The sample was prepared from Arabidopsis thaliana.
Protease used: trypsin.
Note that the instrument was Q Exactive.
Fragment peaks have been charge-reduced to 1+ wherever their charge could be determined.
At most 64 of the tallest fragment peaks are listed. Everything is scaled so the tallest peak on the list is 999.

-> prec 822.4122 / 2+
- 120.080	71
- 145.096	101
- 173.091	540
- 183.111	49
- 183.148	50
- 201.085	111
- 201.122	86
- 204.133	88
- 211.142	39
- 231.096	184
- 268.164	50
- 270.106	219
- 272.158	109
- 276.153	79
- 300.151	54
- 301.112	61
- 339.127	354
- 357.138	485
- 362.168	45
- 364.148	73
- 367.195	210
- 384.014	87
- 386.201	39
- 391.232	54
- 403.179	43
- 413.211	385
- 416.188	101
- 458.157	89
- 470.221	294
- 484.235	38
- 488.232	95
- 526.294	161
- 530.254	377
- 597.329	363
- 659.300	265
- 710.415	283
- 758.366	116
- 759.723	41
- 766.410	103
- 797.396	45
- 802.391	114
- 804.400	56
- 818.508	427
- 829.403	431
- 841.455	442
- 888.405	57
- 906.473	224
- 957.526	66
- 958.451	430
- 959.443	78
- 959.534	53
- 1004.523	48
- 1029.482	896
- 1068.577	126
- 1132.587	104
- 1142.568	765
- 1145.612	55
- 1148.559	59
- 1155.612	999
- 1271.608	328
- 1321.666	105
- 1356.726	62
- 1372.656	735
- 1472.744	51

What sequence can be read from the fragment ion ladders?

Precursor m/z = 822.4122, charge = 2+, neutral mass = 1642.810 Da.

We read the y series from the C-terminus, starting from water plus a proton (19.018):
y2 204.133: +185.115 = a gap consistent with G + K
y3 367.195: +163.062 = Y
y4 530.254: +163.059 = Y
y5 659.300: +129.046 = E
y6 758.366: +99.066 = V
y7 829.403: +71.037 = A
y8 958.451: +129.048 = E
y9 1029.482: +71.031 = A
y10 1142.568: +113.086 = L/I
y11 1271.608: +129.040 = E
y12 1372.656: +101.048 = T
Whole peptide (MH+) minus the last y ion: 271.16 = an open gap

b series, N-terminal residue first, counted from a proton (1.007):
b2 173.091: +172.084 = a gap consistent with A + T
b3 272.158: +99.067 = V

What the steps support is (172.084 Da)VTELAEAVEYY(185.115 Da); they leave the rest open. Read L as L or I.

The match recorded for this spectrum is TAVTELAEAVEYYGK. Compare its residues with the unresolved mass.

172.084 = TA (calculated 172.085)
185.115 = GK (calculated 185.116)
Peptide mass: 1642.809 Da (calculated).

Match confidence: 99%
Peak assignments:
- y2, 204.13
- y3, 367.20
- y4, 530.25
- y5, 659.30
- y6, 758.37
- y7, 829.40
- y8, 958.45
- y9, 1029.48
- y10, 1142.57
- y11, 1271.61
- y12, 1372.66
- b2, 173.09
- b3, 272.16
- b5-H2O, 484.24
- b8-H2O, 797.40
- a2, 145.10
- internal-VT-H2O, 183.11
- internal-AE, 201.09
- internal-VT, 201.12
- internal-TE, 231.10
- internal-EAV, 300.15